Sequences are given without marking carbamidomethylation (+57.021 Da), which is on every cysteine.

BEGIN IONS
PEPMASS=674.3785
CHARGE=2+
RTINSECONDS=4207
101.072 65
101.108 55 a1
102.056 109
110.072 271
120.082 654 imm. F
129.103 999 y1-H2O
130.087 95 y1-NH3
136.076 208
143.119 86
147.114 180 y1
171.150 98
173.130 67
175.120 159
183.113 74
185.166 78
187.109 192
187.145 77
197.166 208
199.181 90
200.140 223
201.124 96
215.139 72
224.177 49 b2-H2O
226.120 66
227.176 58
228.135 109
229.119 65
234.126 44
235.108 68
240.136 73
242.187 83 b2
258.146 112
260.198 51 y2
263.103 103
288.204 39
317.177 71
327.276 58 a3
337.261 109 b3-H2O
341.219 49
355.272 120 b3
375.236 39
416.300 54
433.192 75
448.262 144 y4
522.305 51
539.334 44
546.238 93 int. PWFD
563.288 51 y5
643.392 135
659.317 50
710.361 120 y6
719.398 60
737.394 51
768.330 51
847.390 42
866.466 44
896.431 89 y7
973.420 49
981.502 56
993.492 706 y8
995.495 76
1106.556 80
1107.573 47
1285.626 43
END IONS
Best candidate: KLLPWFDGMLK
Posterior probability: 0.99
Lower-ranked matches: none
Mods: none; Elemental formula: C66H102N14O14S; Matched intensity: 47%; Bond coverage: 8 of 10; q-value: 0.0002; Source protein: Fructose-bisphosphate aldolase (FBA1, Q9URB4); Residues: 114-124; Protein's organism: Candida albicans; Order not fixed by the main ion series: K1-L2, G8-M9

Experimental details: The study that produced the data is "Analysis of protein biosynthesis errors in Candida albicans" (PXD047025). The sample under study is from Candida albicans. Sample conditions: strain: T0; genotype: wild type; material: cells; medium: YPD; time: exponential phase (OD 1.0-1.5). Proteins were cut into peptides with trypsin. Instrument: Q Exactive.